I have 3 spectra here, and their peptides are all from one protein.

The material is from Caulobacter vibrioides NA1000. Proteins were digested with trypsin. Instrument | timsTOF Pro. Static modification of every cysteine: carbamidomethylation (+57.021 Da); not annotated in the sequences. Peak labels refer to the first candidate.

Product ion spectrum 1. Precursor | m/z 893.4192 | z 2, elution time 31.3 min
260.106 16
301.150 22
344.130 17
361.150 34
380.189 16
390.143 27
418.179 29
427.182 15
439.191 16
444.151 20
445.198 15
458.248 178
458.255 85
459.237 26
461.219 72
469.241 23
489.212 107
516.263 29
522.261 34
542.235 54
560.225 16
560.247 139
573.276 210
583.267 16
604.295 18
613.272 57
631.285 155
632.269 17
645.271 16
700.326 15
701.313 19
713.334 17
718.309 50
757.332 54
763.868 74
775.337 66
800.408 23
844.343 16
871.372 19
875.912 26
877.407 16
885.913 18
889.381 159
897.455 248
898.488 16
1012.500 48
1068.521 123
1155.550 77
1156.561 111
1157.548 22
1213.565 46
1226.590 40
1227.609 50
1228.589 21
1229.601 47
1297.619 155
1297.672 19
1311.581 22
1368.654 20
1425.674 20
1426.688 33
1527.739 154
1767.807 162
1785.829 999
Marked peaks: y3 (458.248), y4 (573.276), y6 (800.408), y7 (897.455), y9 (1068.521), y10 (1155.550), y11 (1226.590), y12 (1297.619), y13 (1368.654), y14 (1425.674), y14 2+ (713.334), y15 2+ (763.868), b2 (260.106), b3 (361.150), b4 (418.179), b5 (489.212), b6 (560.247), b7 (631.285), b8 (718.309), b9 (775.337), b10 (889.381), b13 (1213.565), b6-H2O (542.235), b7-H2O (613.272), b9-H2O (757.332), b10-H2O (871.372), a5 (461.219), p (1785.829), TGAA internal (301.150), y14 M+1 (1426.688)
Likeliest peptide: CVTGAAASGNPNLDPWR, almost certain, 99%

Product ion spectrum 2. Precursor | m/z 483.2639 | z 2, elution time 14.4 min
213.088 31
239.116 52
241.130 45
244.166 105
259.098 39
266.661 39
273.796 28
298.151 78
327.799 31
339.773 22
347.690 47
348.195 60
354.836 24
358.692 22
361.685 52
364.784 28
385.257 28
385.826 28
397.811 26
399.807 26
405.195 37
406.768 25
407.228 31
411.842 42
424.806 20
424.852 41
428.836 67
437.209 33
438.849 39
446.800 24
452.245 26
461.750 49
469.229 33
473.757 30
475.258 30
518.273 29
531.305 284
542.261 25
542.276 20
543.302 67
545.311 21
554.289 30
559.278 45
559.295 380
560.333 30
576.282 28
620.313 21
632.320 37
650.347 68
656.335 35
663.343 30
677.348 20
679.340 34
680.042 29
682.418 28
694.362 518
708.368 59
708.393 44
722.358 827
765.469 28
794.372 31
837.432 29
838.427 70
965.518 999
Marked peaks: y2 (244.166), y3 (407.228), y4 (554.289), y6 (708.368), b5 (559.295), b6 (722.358), b6 2+ (361.685), b2-NH3 (241.130), b3-NH3 (298.151), b5-NH3 (542.276), a5 (531.305), a6 (694.362), p (965.518)
Likeliest peptide: TRGPFYPK, highly likely, 95%

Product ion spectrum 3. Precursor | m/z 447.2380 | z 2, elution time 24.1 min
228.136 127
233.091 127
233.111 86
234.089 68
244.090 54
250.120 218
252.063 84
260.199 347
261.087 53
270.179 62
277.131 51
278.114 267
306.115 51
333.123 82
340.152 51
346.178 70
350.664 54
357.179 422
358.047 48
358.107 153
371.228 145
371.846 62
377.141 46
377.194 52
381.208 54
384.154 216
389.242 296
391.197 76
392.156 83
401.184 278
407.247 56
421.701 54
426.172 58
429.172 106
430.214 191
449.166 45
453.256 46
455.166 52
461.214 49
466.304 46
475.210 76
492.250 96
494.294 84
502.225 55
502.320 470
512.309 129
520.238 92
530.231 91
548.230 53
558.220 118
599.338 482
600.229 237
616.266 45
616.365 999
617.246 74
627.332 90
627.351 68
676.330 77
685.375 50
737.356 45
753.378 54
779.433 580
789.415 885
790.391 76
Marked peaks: y2 (260.199), y3 (389.242), y4 (502.320), y5 (616.365), y6 (779.433), b2 (278.114), b3 (392.156), y3-H2O (371.228), y5-NH3 (599.338), y6-H2O 2+ (381.208), b2-NH3 (261.087), b5-H2O (616.266), b5-NH3 (617.246), a2 (250.120), NL internal (228.136), NLE internal (357.179), YNL internal (391.197), YNLE internal (520.238)
Likeliest peptide: NYNLELK, almost certain, 98%

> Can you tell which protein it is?
TonB-dependent receptor (CCNA_01021, A0A0H3C6A4).

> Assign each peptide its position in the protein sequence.
NYNLELK (363-369), TRGPFYPK (420-427), CVTGAAASGNPNLDPWR (797-813).

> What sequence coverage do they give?
Together they cover 32 out of 1037 residues (3%).